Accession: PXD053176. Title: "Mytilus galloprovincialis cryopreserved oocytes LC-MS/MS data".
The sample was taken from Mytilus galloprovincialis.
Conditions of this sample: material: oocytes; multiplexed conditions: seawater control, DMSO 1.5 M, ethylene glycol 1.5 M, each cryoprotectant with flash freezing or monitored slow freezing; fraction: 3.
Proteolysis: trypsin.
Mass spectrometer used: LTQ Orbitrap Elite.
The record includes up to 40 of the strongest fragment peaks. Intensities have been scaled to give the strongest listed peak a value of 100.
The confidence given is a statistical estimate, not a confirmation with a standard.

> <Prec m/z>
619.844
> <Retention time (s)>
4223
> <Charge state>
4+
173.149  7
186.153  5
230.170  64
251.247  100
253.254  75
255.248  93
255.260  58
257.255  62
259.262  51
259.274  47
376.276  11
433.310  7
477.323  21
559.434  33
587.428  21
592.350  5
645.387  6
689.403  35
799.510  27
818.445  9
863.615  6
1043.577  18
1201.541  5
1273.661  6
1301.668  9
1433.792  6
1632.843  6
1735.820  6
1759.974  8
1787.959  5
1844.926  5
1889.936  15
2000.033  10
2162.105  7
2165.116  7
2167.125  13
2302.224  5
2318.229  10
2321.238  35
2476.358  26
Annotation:
y1	376.276
y2	477.323
y3	592.350
y4	689.403
y5	818.445
y8	1433.792
y12	1889.936
b1	587.428
b3	799.510
b5	1043.577
b7	1301.668
b9	1787.959
b11	2000.033
a1	559.434
a7	1273.661
a9	1759.974
parent	2476.358
intact tag	230.170
Proposed sequence: [TMT6plex]-K[TMT6plex]PDEDEEK[TMT6plex]EPDTK[TMT6plex]
P(correct): 0.99
PTMs: a TMT 6/10/11-plex tag on the N-terminus, a TMT 6/10/11-plex tag on K1, a TMT 6/10/11-plex tag on K8 and a TMT 6/10/11-plex tag on K13
Formula: C96[13C]16H182N20[15N]4O37
Monoisotopic mass: 2475.3516 Da
Explained intensity: 35%
Bond coverage: 9 of 12
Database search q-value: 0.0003
From protein: Uncharacterized protein (MGAL_10B002257, A0A8B6C2J1)
Residues: 170-182